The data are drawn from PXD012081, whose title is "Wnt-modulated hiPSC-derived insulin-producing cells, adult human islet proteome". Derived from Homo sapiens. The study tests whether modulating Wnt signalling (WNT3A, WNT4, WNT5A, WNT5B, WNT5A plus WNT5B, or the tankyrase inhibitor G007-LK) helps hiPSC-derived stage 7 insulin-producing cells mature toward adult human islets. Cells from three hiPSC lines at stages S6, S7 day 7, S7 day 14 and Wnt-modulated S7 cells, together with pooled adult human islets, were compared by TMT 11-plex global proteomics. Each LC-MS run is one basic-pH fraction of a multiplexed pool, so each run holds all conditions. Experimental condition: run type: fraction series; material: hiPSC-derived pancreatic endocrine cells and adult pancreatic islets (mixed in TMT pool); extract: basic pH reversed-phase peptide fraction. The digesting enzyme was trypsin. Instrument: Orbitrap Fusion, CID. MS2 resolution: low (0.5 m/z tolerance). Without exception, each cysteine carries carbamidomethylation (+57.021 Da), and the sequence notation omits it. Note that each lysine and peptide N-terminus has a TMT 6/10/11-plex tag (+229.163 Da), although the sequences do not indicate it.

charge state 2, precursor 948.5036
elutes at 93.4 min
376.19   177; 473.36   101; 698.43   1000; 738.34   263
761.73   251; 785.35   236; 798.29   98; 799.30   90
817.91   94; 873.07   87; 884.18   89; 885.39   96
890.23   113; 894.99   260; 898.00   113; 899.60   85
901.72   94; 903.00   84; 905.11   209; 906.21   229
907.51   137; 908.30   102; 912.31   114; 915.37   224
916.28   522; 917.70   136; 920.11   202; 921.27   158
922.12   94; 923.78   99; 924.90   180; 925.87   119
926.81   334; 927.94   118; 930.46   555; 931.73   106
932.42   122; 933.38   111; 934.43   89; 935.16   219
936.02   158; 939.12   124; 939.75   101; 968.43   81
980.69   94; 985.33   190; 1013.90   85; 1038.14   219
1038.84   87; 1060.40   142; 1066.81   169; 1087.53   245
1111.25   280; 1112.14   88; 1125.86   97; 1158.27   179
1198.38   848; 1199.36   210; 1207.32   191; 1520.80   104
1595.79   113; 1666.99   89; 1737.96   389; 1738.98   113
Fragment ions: nothing assigned
Best hit: no peptide assigned
Observed mass: 1894.993 Da